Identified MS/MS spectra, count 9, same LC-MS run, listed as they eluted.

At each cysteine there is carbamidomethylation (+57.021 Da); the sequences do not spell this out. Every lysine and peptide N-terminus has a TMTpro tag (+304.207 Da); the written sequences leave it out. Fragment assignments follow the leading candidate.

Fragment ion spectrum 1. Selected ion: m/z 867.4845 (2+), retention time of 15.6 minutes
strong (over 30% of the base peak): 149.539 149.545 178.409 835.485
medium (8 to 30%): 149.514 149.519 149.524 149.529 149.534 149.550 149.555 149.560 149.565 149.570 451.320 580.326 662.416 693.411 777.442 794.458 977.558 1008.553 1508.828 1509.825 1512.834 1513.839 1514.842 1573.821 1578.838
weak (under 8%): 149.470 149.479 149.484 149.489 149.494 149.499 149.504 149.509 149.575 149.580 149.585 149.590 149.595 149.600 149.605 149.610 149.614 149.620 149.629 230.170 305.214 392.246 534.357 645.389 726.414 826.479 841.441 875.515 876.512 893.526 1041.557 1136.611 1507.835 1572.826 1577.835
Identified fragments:
305.214,cleaved tag
392.246,b1
451.320,y1
534.357,y2-64
580.326,b3
662.416,y3-64
693.411,b4
726.414,y3
777.442,y4-64
794.458,b5
835.485,p-64^2
841.441,y4
875.515,b6-18
876.512,y5-64
893.526,b6
977.558,y6-64
1008.553,b7
1041.557,y6
1136.611,b8
Rank 1: SSTITVDQM[Oxidation]K 90%

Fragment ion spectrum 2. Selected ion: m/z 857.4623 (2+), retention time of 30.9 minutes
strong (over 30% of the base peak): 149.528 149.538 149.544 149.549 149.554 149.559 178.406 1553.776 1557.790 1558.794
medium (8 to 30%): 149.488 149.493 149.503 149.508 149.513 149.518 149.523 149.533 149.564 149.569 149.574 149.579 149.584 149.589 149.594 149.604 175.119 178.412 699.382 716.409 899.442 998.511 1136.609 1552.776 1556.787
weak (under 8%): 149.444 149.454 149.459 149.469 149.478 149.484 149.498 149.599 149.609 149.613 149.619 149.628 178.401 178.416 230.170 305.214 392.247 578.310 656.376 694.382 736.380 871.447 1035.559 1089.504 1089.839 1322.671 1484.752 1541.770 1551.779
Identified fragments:
175.119,y1
305.214,cleaved tag
392.247,b1
578.310,b3
699.382,y6-17
716.409,y6
736.380,b5
871.447,a6
899.442,b6
998.511,b7
1035.559,y9
1136.609,y10
1322.671,y12
Rank 1: SGETGYVPPAYLR 90%

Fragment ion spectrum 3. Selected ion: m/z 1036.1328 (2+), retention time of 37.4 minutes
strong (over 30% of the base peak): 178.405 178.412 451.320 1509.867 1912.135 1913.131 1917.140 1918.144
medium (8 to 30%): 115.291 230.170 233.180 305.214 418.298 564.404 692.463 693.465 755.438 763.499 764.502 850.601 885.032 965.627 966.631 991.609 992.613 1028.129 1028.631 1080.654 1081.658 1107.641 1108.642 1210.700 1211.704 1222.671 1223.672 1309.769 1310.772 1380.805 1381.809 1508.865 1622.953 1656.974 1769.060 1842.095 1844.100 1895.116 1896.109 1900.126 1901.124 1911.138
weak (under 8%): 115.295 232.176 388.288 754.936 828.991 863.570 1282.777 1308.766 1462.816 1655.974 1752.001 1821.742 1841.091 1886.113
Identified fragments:
305.214,cleaved tag
418.298,b1
451.320,y1
564.404,y2
692.463,y3
763.499,y4
850.601,b2
965.627,b3
991.609,y6
1080.654,b4
1308.766,b6
Rank 1: LKDDEVAQLK 90%

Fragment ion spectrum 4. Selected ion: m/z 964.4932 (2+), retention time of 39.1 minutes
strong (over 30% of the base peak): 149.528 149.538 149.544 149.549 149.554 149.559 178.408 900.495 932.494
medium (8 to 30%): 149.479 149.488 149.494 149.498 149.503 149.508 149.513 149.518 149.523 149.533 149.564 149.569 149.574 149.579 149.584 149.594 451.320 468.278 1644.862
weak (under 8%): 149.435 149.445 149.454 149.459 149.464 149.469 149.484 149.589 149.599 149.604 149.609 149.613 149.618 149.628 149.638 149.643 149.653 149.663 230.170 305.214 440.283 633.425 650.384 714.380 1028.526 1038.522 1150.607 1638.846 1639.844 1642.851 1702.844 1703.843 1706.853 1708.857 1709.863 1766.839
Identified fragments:
305.214,cleaved tag
440.283,a1
451.320,y1
468.278,b1
633.425,y3-64
650.384,b3-64
714.380,b3
932.494,p-64^2
1028.526,y6
1038.522,b6-64
1150.607,y7-64
Rank 1: YM[Oxidation]VWSDEM[Oxidation]VK 90%

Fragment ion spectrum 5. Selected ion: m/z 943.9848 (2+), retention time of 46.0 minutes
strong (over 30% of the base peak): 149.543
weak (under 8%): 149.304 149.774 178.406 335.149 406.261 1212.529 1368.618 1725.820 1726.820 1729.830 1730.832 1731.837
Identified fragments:
335.149,y2
406.261,b1
1212.529,y10
1368.618,y12
Rank 1: TLGVSFVQAESECR 90%

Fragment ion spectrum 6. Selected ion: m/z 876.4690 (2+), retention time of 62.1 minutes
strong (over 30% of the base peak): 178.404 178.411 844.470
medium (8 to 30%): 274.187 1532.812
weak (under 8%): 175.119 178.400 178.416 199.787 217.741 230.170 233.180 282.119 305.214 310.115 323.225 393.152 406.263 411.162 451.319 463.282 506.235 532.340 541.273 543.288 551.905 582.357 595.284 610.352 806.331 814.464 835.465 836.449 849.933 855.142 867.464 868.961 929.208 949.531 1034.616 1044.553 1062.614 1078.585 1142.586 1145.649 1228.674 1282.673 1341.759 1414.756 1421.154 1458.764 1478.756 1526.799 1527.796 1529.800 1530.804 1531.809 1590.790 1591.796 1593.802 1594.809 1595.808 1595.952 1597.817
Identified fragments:
175.119,y1
274.187,y2
305.214,cleaved tag
406.263,b1
463.282,b2
543.288,y5
582.357,a3
610.352,b3
836.449,b5
844.470,p-64^2
867.464,p-18^2
949.531,b6
1034.616,a7
1062.614,b7
1078.585,y10-64
1142.586,y10
1145.649,b8-64
1282.673,y12-64
1414.756,b11-64
1478.756,b11
Rank 1: TGFPEIIM[Oxidation]PGDVR 99%

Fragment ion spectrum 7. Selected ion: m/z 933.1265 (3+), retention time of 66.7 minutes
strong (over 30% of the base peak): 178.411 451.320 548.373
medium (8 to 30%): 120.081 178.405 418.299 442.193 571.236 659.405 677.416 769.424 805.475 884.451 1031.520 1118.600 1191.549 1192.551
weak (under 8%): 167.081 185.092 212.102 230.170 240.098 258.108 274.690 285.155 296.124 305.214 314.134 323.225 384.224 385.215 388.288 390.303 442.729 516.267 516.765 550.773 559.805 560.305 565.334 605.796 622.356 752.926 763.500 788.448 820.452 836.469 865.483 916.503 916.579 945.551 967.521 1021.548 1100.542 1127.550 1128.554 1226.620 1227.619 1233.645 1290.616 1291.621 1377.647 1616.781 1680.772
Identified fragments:
120.081,F immonium
167.081,internal PS-18
185.092,internal PS
212.102,internal NP
240.098,internal EQ-18
258.108,internal EQ
274.690,y2^2
296.124,internal PSE-18
305.214,cleaved tag
314.134,internal PSE
390.303,a1
418.299,b1
442.193,internal PSEQ
451.320,y1
548.373,y2
559.805,y7^2
560.305,y7^2 M+1
565.334,b2
571.236,internal PSEQE
622.356,b3
659.405,y3-18
677.416,y3
769.424,b4
788.448,y4-17
805.475,y4
820.452,b5-64
884.451,b5
916.503,y5-18
967.521,b6-64
1021.548,y6
1031.520,b6
1118.600,y7
1127.550,b7-64
1128.554,b7-64 M+1
1191.549,b7
1192.551,b7 M+1
1226.620,b8-64
1227.619,b8-64 M+1
1290.616,b8
1291.621,b8 M+1
1377.647,b9
Rank 1: IM[Oxidation]GFDFCVSSTNPSEQEPK 99%

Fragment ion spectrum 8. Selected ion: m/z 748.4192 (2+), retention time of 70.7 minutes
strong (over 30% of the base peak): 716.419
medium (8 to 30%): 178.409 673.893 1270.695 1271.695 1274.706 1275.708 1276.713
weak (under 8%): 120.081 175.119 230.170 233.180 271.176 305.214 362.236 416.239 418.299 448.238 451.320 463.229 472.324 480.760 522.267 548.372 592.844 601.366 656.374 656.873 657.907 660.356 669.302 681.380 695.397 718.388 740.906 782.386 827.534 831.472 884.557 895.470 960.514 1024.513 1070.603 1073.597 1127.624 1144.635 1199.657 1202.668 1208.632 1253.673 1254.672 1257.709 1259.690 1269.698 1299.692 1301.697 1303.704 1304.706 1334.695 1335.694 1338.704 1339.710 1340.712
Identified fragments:
175.119,y1
271.176,y2-17
305.214,cleaved tag
362.236,b1
472.324,y4
522.267,b2
601.366,y5
669.302,b3
716.419,p-64^2
718.388,b4-64
782.386,b4
827.534,y7
831.472,b5-64
895.470,b5
960.514,b6-64
1024.513,b6
1070.603,y9-64
1073.597,b7-64
1144.635,b8-64
1208.632,b8
1303.704,b9-18
1304.706,b9-18 M+1
Rank 1: GCM[Oxidation]LIELALR 90%

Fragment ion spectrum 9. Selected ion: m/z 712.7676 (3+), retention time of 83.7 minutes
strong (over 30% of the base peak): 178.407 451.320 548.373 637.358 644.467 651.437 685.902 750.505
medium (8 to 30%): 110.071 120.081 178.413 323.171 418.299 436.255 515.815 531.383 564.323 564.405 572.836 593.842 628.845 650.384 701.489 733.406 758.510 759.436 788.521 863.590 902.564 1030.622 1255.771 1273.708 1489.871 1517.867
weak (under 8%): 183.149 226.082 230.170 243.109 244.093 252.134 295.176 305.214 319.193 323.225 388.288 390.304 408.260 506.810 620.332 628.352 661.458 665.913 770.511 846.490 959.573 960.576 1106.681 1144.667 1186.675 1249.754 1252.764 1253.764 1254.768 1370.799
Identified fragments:
305.214,cleaved tag
390.304,a1
418.299,b1
451.320,y1
531.383,b2
564.405,y2
644.467,b3
651.437,y3
701.489,b4
750.505,y4
770.511,b5-18
788.521,b5
863.590,y5
902.564,b6
1030.622,b7
1106.681,y7
1144.667,b8
1273.708,b9
Rank 1: LLLGSNQNEIVSLK 99%

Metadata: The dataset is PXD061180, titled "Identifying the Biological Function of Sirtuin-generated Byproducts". Sample from Homo sapiens. Sample details: strain: HCT116; material: cell lysate; extract: soluble fraction after 48-58 °C heat gradient; multiplexed treatments: water control, O-acetyl-ADP-ribose, ADP-ribose, nicotinamide, NAD, AMP (1 mM each). Digested with trypsin. Instrument: Orbitrap Fusion Lumos; fragmentation: HCD.